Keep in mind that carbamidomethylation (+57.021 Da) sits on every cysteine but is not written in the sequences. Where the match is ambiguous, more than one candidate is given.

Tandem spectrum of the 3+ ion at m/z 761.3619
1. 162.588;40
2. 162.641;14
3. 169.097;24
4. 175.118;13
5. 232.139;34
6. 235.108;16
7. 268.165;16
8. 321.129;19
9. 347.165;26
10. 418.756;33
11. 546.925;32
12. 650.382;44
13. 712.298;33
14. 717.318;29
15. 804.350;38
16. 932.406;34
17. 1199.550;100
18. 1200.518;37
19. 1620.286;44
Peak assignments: 175.118 [y1], 232.139 [y2], 347.165 [y3], 717.318 [y7], 804.350 [y8], 932.406 [y9], 1199.550 [y12], 169.097 [int. PA], 268.165 [int. PAV]
Peptide call: DQGAQMEPLLPAVQSPASDN[Deamidated]GR - 0.90
Modified residues: deamidation on N20 | Formula: C94H152N28O36S | Explained intensity: 50% | Bond coverage: 7 of 21 | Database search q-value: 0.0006 | Neutral mass: 2281.064 Da | Residues the ladder does not order: D1-L10, P11-V13, P16-D19

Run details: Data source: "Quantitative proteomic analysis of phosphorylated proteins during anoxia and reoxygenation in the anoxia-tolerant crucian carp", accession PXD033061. The sample analysed here came from Carassius carassius. Conditions of this sample: material: brain; extract: phosphopeptides (TiO2 enrichment). Proteolysis: trypsin. Spectra were acquired on Q Exactive.